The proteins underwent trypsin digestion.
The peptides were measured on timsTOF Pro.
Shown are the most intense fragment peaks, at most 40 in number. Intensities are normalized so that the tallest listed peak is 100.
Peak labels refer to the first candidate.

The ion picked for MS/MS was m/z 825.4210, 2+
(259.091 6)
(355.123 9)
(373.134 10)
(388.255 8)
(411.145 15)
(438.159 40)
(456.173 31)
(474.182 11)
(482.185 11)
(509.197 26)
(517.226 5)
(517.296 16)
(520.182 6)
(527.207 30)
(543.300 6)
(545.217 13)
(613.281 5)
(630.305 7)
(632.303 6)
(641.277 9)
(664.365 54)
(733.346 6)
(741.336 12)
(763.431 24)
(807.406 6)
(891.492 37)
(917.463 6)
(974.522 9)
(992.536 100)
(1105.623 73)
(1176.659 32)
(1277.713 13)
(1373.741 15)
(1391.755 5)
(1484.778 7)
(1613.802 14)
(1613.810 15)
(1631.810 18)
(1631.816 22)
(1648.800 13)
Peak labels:
388.255 y(4)
517.296 y(5) +E
664.365 y(6) +F
763.431 y(7) +V
891.492 y(8) +Q
992.536 y(9) +T
1105.623 y(10) +L
1176.659 y(11) +A
1277.713 y(12) +T
1391.755 y(13) +N
259.091 b(2) +EE
373.134 b(3) +N
474.182 b(4) +T
545.217 b(5) +A
974.522 y(9)-H2O
1373.741 y(13)-H2O
355.123 b(3)-H2O
456.173 b(4)-H2O
527.207 b(5)-H2O
641.277 b(6)-NH3
741.336 b(7)-H2O
517.226 a(5)
Peptide: EENTALTQVFEGALK
Posterior probability: 99%
Modifications: none
Elemental formula: C72H116N18O26
Calculated mass: 1648.8308 Da
Precursor mass error: -2.0 ppm
Explained intensity: 70%
Bonds covered: 10 of 14
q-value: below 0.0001